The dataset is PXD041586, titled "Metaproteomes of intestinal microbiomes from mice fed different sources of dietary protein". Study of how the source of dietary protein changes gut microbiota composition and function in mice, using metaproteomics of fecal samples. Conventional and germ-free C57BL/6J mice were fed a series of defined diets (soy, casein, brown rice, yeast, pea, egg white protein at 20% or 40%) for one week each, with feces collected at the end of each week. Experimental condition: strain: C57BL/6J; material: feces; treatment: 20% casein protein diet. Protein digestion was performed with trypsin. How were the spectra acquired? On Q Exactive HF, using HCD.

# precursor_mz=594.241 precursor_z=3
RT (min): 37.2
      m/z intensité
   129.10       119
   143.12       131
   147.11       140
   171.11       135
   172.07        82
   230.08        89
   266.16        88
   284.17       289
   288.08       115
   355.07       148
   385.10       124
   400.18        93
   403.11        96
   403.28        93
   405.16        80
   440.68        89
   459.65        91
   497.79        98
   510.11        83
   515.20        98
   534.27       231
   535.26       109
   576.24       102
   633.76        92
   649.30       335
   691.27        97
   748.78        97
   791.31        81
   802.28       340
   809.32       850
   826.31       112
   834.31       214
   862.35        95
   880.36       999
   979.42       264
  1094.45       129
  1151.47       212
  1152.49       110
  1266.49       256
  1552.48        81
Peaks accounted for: 147.11 -> y1 +K | 284.17 -> y2 +H | 534.27 -> y4 +SY | 649.30 -> y5 +D | 809.32 -> y6 +C[Carbamidomethyl] | 405.16 -> y6 2+ | 880.36 -> y7 +A | 440.68 -> y7 2+ | 979.42 -> y8 +V | 1094.45 -> y9 +D | 1151.47 -> y10 +G | 576.24 -> y10 2+ | 1266.49 -> y11 +N[Deamidated] | 633.76 -> y11 2+ | 691.27 -> y12 2+ +D | 748.78 -> y13 2+ +D | 834.31 -> y15 2+ +GN | 171.11 -> b2 +IG | 400.18 -> b4 +ND | 515.20 -> b5 +D | 802.28 -> b8 +N[Deamidated]GD | 129.10 -> y1-H2O | 791.31 -> y6-H2O | 862.35 -> y7-H2O | 143.12 -> a2 | 172.07 -> int. GN | 230.08 -> int. ND | 288.08 -> int. DN[Deamidated]G | 403.11 -> int. DDN[Deamidated]G
Call: IGNDDN[Deamidated]GDVAC[Carbamidomethyl]DSYHK (confidence 99%)
Intensity explained: 84%
Bonds covered: 14 of 15
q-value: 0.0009
Protein match: Lactase/phlorizin hydrolase (Lct, F8VPT3)